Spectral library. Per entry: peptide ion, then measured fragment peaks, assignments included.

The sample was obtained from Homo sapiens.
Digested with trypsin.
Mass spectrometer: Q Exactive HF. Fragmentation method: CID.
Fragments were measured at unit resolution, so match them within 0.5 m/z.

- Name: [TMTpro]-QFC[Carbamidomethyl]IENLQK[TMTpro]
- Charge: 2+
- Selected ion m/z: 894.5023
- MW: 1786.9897
433.27:55 "b1"
451.34:64 "y1"
562.41:33
579.41:58 "y2"
580.33:30 "b2"
692.44:35 "y3"
740.40:35 "b3"
795.42:64
806.52:63 "y4"
807.39:24 "y4 13C"
849.12:24
850.49:20
853.49:42 "b4"
859.14:23
862.57:18
866.42:35
876.59:44
885.33:30 "prec-18^2"
885.94:100
886.62:27
935.50:54 "y5"
982.53:76 "b5"
983.57:21 "b5 13C"
1048.60:22 "y6"
1096.53:47 "b6"
1208.61:31 "y7"
1209.60:88 "b7"
1210.55:21 "b7 13C"
1337.63:76 "b8"
1338.60:34 "b8 13C"
1355.67:72 "y8"
1356.67:23 "y8 13C"
1558.86:24
1627.78:51
1628.84:51
1629.91:67
1630.89:73
1631.89:48
1632.91:87
1633.80:36
Match confidence: 0.99

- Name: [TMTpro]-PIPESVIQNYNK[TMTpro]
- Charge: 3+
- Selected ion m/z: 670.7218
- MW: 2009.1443
321.25:6
336.20:7
392.27:10
405.88:12
451.33:27 "y1"
455.31:32 "b6-18^2"
464.25:21 "b6^2"
477.32:12
485.68:7 "y5^2"
505.34:13
515.37:24 "b2"
520.94:27 "b7^2"
542.42:8 "y6^2"
548.32:7 "y2-17"
565.39:73 "y2"
566.43:11 "y2 13C"
582.25:13
584.68:8
633.24:10
635.67:7 "y8^2"
641.97:33 "b9^2"
652.35:34
653.32:12
654.32:6
655.46:14
656.43:6
659.32:26
661.62:17
723.52:100 "b10^2"
728.41:26 "y3"
780.61:6 "b11^2"
810.40:7 "b5-18"
825.42:9 "y4-17"
842.46:19 "y4"
843.46:6 "y4 13C"
927.62:28 "b6"
928.58:7 "b6 13C"
953.47:11 "y5-17"
970.50:14 "y5"
1040.62:25 "b7"
Match confidence: 0.99

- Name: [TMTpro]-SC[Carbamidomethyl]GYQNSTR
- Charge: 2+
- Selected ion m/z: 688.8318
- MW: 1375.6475
392.12:6 "b1"
552.38:7 "b2"
591.00:8
609.17:10 "b3"
636.22:5
636.97:8
639.81:12
654.08:7
656.33:9
657.16:8
658.49:5
659.34:5
662.65:7
665.33:6
666.63:11
667.47:5
670.76:19
671.49:10
673.95:7
676.63:5
679.95:37 "prec-18^2"
680.75:6
772.30:15 "b4"
825.38:5 "y7"
900.42:22 "b5"
985.35:13 "y8"
1014.47:11 "b6"
1072.42:6
1147.45:7
1202.50:10 "b8"
1203.52:7 "b8 13C"
1215.57:8
1216.54:30
1217.52:16
1218.49:26
1219.48:100
1220.51:49
1221.53:38
1222.48:18
1247.46:6
Match confidence: 0.99

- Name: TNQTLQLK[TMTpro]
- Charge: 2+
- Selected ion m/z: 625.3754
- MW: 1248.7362
445.23:8 "b4"
451.29:100 "y1"
452.33:9 "y1 13C"
469.51:6
509.05:7
517.95:18 "y6^2"
522.39:6
523.26:7
540.28:20 "b5-18"
541.26:11
558.31:27 "b5"
564.39:56 "y2"
565.40:8 "y2 13C"
589.28:5
590.43:19
593.48:8
599.43:8
603.67:10
604.40:35
607.39:82
608.24:12
609.11:6
616.64:51 "prec-18^2"
651.28:5
653.26:8
668.34:8 "b6-18"
669.28:7
686.30:17 "b6"
692.42:65 "y3"
693.37:10 "y3 13C"
764.34:7
781.39:15 "b7-18"
782.40:16 "b7-17"
799.41:35 "b7"
800.38:7 "b7 13C"
805.52:19 "y4"
906.53:15 "y5"
1092.65:5
1093.58:6
1094.67:8
Match confidence: 0.99